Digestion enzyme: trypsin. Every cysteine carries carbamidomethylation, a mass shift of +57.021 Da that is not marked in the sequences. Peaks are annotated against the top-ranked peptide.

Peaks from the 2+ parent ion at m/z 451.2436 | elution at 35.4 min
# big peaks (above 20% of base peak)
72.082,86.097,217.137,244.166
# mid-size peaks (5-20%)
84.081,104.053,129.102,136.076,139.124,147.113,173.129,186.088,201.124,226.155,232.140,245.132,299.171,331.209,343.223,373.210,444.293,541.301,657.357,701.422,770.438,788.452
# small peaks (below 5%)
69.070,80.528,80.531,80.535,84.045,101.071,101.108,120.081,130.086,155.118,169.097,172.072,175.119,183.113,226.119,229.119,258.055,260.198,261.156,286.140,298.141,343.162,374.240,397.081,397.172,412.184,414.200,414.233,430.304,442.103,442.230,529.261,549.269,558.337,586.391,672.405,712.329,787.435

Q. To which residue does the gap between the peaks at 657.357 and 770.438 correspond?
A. Between the peaks lies a gap of 113.081, matching leucine or isoleucine (L/I), for which the residue mass is 113.084.

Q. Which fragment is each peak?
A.
| m/z | ion |
|---|---|
| 86.097 | imm(L/I) |
| 244.166 | y2+ |
| 217.137 | a2+ |
| 104.053 | imm(M) |
| 129.102 | y1-H2O+ |
| 84.081 | imm(K-NH3) |
| 657.357 | y6+ |
| 147.113 | y1+ |
| 226.155 | y2-H2O+ |
| 299.171 | internal LGQ |
| 245.132 | b2+ |
| 186.088 | internal GQ |
| 201.124 | internal LD-CO |
| 770.438 | y7+ |
| 101.071 | imm(Q) |
| 130.086 | y1-NH3+ |
| 229.119 | internal LD |
| 414.200 | internal GQLD |
| 84.045 | imm(Q-NH3) |
| 101.108 | imm(K) |

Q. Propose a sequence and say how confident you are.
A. MLGQLDPK
Confidence in the match: strong, 95%

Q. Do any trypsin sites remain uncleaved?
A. No missed sites.